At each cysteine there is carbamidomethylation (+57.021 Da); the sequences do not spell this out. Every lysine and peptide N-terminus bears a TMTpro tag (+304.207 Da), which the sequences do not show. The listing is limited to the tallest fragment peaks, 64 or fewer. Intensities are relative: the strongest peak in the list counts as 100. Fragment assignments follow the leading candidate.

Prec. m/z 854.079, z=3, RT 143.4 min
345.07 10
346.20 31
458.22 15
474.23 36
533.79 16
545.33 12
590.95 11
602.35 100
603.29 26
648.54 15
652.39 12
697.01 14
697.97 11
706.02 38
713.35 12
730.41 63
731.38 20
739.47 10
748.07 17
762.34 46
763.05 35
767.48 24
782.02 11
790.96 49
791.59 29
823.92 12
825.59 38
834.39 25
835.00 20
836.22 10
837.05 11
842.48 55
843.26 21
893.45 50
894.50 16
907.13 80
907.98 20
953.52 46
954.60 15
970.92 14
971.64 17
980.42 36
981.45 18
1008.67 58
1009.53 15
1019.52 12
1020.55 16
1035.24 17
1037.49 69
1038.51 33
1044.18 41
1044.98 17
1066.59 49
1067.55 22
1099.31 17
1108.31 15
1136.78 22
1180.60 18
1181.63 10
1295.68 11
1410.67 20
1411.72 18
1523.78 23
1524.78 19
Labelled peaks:
m/z 346.20: y(3) +GNR
m/z 474.23: y(4) +Q
m/z 545.33: y(5) +A
m/z 602.35: y(6) +G
m/z 730.41: y(7) +Q
m/z 893.45: y(8) +Y
m/z 980.42: y(9) +S
m/z 1037.49: y(10) +G
m/z 748.07: y(14)++
m/z 652.39: b(3) +AFE
m/z 767.48: b(4) +D
m/z 953.52: b(5) +W
m/z 1066.59: b(6) +L
m/z 1180.60: b(7) +N
m/z 590.95: b(7)++
m/z 1295.68: b(8) +D
m/z 648.54: b(8)++
m/z 1410.67: b(9) +D
m/z 706.02: b(9)++
m/z 1523.78: b(10) +L
m/z 762.34: b(10)++
m/z 790.96: b(11)++ +G
m/z 834.39: b(12)++ +S
m/z 1008.67: b(15)++ +YQG
m/z 1044.18: b(16)++ +A
m/z 1108.31: b(17)++ +Q
m/z 1136.78: b(18)++ +G
m/z 713.35: y(7)-NH3
m/z 782.02: b(11)-H2O++
m/z 825.59: b(12)-H2O++
m/z 907.13: b(13)-H2O++
m/z 1035.24: b(16)-H2O++
m/z 739.47: a(4) or y(14)-NH3++
m/z 1019.52: y(18)++ or y(10)-H2O
m/z 603.29: y(6) isotope
m/z 731.38: y(7) isotope
m/z 894.50: y(8) isotope
m/z 954.60: b(5) isotope
m/z 981.45: y(9) isotope
m/z 1038.51: y(10) isotope
m/z 1067.55: b(6) isotope
m/z 1181.63: b(7) isotope
m/z 1411.72: b(9) isotope
m/z 1524.78: b(10) isotope
Peptide call: AFEDWLNDDLGSYQGAQGNR
Confidence in the match: firm
Theoretical neutral mass: 2559.1951 Da; Matched intensity: 78%; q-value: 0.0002; Source protein: ADP-ribosylation factor GTPase-activating protein 1 (ARFGAP1, Q8N6T3); Species: Homo sapiens; Observed mass: 2559.215 Da; Order not fixed by the main ion series: A1-E3, N19-R20

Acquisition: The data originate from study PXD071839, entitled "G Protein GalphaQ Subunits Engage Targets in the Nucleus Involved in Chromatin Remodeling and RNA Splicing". Sample origin: Homo sapiens. Proximity labeling screen to identify signaling partners of the G protein alpha subunit Galphaq in HEK293A cells using TurboID fused to wild-type or constitutively active (Q209L) Galphaq, with a plasma membrane-targeted TurboID-CaaX as a non-specific control, each in triplicate. Biotinylated proteins were captured by streptavidin and quantified by TMT10plex multiplexed LC-MS/MS. The sample: strain: HEK293A; material: cells; extract: streptavidin pulldown of biotinylated proteins; multiplexed conditions: Galphaq(Q209L)-TurboID, Galphaq(wild type)-TurboID, TurboID-CaaX control. The digestion used trypsin. Which instrument and fragmentation? Orbitrap Fusion and CID. Fragments were measured at unit resolution, so match them within 0.5 m/z.